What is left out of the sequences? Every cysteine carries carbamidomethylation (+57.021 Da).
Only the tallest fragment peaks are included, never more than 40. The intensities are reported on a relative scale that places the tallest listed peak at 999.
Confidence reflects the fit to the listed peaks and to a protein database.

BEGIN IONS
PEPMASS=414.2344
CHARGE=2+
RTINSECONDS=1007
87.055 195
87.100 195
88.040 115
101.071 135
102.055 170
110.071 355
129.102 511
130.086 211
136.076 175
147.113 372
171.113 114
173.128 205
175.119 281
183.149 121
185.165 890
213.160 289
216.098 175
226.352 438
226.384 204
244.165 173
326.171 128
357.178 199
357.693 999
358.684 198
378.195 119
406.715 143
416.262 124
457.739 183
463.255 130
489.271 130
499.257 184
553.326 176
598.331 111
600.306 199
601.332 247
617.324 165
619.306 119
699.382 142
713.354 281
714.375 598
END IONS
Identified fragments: y1 at 147.113; y4 at 489.271; y5 at 617.324; y6 at 714.375; y6++ at 357.693; y1-H2O at 129.102; y1-NH3 at 130.086; a2 at 183.149; N immonium at 87.055; D immonium at 88.040; Q immonium at 101.071
Possible peptides:
  LPQNLDK [confident]
Elemental formula: C36H62N10O12
Theoretical neutral mass: 826.4549 Da
Intensity explained: 36%
Bonds covered: 4 of 6
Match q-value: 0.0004
Species: Homo sapiens
Precursor neutral mass: 826.454 Da
Order not fixed by the main ion series: N4-D6

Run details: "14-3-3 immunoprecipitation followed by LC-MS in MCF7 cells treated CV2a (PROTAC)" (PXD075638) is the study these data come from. Sampled organism(s): Homo sapiens. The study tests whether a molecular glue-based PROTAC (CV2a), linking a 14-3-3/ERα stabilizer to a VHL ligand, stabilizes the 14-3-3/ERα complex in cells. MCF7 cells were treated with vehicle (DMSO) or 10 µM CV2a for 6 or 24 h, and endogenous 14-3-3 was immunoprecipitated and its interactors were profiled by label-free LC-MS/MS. Sample details: strain: MCF7; material: cells; extract: pan-14-3-3 immunoprecipitation. Proteolysis was carried out with trypsin. Acquisition: HCD on Orbitrap Exploris 480.